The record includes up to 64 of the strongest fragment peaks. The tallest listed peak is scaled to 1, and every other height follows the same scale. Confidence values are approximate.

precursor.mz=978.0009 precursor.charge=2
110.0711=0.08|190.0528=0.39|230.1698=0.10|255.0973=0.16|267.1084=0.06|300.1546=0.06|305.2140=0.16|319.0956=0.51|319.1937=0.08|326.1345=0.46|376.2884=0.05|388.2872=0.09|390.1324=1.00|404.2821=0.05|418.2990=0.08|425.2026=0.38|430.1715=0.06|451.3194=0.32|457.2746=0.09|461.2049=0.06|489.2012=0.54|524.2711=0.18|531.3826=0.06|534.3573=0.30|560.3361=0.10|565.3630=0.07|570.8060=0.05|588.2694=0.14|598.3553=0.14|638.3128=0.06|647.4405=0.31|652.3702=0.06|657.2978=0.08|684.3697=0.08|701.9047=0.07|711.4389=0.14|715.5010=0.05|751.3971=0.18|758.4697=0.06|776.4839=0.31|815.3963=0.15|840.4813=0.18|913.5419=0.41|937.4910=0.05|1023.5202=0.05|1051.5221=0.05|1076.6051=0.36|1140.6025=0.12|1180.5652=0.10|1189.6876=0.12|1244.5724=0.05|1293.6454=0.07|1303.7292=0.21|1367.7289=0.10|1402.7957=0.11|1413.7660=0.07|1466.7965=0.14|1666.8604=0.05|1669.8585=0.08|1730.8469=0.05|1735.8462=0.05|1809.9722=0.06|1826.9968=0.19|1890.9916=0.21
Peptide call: [Acetyl]-M[Oxidation]EAVVNLYHELM[Oxidation]K[TMTpro]
Est. probability: 99%
Modified residues: acetylation on the N-terminus, oxidation on M1, oxidation on M12 and a TMTpro tag on K13 | Monoisotopic mass: 1953.9865 Da | Error: +0.4 ppm | Intensity explained: 81% | Backbone bonds with an ion: 10 of 12 | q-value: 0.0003 | Protein: Very long chain fatty acid elongase 1 (Elovl1, Q9JLJ5) | Protein positions: 1-13 | Protein's organism: Mus musculus | Stretches of unproven order: N6-L7, Y8-H9
Ion assignments:
110.0711=0.08 [H immonium]|190.0528=0.39 [b(1)+]|230.1698=0.10 [?]|255.0973=0.16 [b(2)-CH4SO+]|267.1084=0.06 [HE internal]|300.1546=0.06 [EAV internal]|305.2140=0.16 [cleaved tag]|319.0956=0.51 [b(2)+]|319.1937=0.08 [?]|326.1345=0.46 [b(3)-CH4SO+]|376.2884=0.05 [?]|388.2872=0.09 [?]|390.1324=1.00 [b(3)+]|404.2821=0.05 [?]|418.2990=0.08 [?]|425.2026=0.38 [b(4)-CH4SO+]|430.1715=0.06 [YHE internal]|451.3194=0.32 [y(1)+]|457.2746=0.09 [?]|461.2049=0.06 [a(4)+]|489.2012=0.54 [b(4)+]|524.2711=0.18 [b(5)-CH4SO+]|531.3826=0.06 [?]|534.3573=0.30 [y(2)-CH4SO+]|560.3361=0.10 [?]|565.3630=0.07 [?]|570.8060=0.05 [y(6)++]|588.2694=0.14 [b(5)+]|598.3553=0.14 [y(2)+]|638.3128=0.06 [b(6)-CH4SO+]|647.4405=0.31 [y(3)-CH4SO+]|652.3702=0.06 [y(8)-CH4SO++]|657.2978=0.08 [?]|684.3697=0.08 [y(8)++]|701.9047=0.07 [?]|711.4389=0.14 [y(3)+]|715.5010=0.05 [?]|751.3971=0.18 [b(7)-CH4SO+]|758.4697=0.06 [?]|776.4839=0.31 [y(4)-CH4SO+]|815.3963=0.15 [b(7)+]|840.4813=0.18 [y(4)+]|913.5419=0.41 [y(5)-CH4SO+]|937.4910=0.05 [?]|1023.5202=0.05 [?]|1051.5221=0.05 [b(9)-CH4SO+]|1076.6051=0.36 [y(6)-CH4SO+]|1140.6025=0.12 [y(6)+]|1180.5652=0.10 [b(10)-CH4SO+]|1189.6876=0.12 [y(7)-CH4SO+]|1244.5724=0.05 [?]|1293.6454=0.07 [b(11)-CH4SO+]|1303.7292=0.21 [y(8)-CH4SO+]|1367.7289=0.10 [y(8)+]|1402.7957=0.11 [y(9)-CH4SO+]|1413.7660=0.07 [?]|1466.7965=0.14 [y(9)+]|1666.8604=0.05 [?]|1669.8585=0.08 [?]|1730.8469=0.05 [?]|1735.8462=0.05 [?]|1809.9722=0.06 [?]|1826.9968=0.19 [?]|1890.9916=0.21 [?]

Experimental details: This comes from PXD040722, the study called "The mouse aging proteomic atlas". Derived from Mus musculus. Sample conditions: strain: C57BL/6J; genotype: wild type; mixed in run: ages 6, 15, 24 and 30 months. Proteolysis was carried out with trypsin. Note that the instrument was Orbitrap Fusion Lumos.